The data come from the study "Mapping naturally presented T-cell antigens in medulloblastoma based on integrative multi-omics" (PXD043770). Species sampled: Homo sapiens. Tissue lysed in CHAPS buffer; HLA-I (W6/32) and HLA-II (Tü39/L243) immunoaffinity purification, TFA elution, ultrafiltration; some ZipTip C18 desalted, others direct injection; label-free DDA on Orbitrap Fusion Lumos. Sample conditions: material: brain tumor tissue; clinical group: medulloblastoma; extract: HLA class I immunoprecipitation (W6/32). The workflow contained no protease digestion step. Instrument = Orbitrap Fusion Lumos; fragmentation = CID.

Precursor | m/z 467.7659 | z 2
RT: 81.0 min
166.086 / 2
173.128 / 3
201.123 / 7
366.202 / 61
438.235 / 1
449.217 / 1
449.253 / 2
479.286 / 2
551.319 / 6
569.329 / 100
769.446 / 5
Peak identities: y1 (166.086), internal-TV-CO (173.128), internal-TV (201.123), y3 (366.202), b5-H2O (438.235), y4 (479.286), b6-H2O (551.319), b6 (569.329), b8 (769.446)
Sequence: ASSPLITVF
Probability correct: 90%
Calculated monoisotopic mass: 933.5171 Da; Precursor error: +0.1 ppm; Matched intensity: 99%; Bonds covered: 3 of 8; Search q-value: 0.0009; Stretches of unproven order: A1-L5, T7-V8